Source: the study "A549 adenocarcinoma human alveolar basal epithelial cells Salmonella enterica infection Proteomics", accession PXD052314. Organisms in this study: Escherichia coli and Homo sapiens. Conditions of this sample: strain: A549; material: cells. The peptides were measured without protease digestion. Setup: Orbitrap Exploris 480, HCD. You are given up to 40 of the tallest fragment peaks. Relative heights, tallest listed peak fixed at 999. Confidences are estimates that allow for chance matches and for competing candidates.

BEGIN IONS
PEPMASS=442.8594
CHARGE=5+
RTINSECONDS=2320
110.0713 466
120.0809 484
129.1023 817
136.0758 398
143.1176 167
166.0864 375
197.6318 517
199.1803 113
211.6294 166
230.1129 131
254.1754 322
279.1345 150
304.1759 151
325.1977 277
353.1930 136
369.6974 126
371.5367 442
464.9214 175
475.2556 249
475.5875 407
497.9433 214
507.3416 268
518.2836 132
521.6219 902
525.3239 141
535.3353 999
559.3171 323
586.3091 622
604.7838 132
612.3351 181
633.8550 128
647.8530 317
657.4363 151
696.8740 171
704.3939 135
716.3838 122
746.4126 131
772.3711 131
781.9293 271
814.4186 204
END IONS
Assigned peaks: 110.07 immonium H, 211.63 b4++, 325.20 b3, 464.92 y12+++, 497.94 y13+++, 507.34 a5, 521.62 y14+++, 535.34 b5, 559.32 y15+++, 696.87 y12++, 746.41 y13++, 781.93 y14++
ID: PRAPIIAVTRNPQTARQAHL
Confidence in the match: good, 90%
Chemical formula: C96H164N34O26; Cleavages seen: 6 of 19; Protein's organism: Homo sapiens; Precursor neutral mass: 2209.261 Da; Order not fixed by the main ion series: P1-A3, T9-L20